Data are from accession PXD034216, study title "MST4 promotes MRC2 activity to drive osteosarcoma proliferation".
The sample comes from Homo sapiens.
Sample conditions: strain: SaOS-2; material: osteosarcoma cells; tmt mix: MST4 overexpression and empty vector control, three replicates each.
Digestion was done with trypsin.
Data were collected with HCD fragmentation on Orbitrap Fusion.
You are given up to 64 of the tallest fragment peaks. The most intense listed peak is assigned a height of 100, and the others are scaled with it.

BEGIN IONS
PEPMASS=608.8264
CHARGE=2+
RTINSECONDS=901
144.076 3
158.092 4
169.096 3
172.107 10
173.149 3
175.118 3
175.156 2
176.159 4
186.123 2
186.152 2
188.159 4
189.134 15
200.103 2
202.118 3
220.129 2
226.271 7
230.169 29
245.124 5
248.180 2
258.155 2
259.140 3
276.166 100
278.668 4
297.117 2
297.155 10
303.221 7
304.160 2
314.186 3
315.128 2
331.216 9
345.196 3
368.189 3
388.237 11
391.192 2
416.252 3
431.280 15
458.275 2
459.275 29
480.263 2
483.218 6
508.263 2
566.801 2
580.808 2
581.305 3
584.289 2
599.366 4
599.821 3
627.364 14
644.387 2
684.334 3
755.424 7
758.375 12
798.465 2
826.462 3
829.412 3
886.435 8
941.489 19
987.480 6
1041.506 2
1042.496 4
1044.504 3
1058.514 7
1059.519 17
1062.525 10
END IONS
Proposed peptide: (tmt)-TGAPAQADSR(me), 90%
Formula: C47[13C]4H86N15[15N]O18; Error: -2.3 ppm; Explained intensity: 72%; Neutral mass: 1215.638 Da
Marked peaks:
169.096: internal AP
172.107: y1-NH3
189.134: y1
200.103: internal AQ
230.169: intact tag
258.155: y2-H2O
259.140: y2-NH3
276.166: y2
297.155: internal PAQ
303.221: a1
315.128: internal QAD
331.216: b1
368.189: internal APAQ
388.237: b2
391.192: y3
431.280: a3
459.275: b3
483.218: internal PAQAD
599.366: a5
599.821: parent-H2O^2
627.364: b5
755.424: b6
758.375: y7
798.465: a7
826.462: b7
829.412: y8
886.435: y9
941.489: b8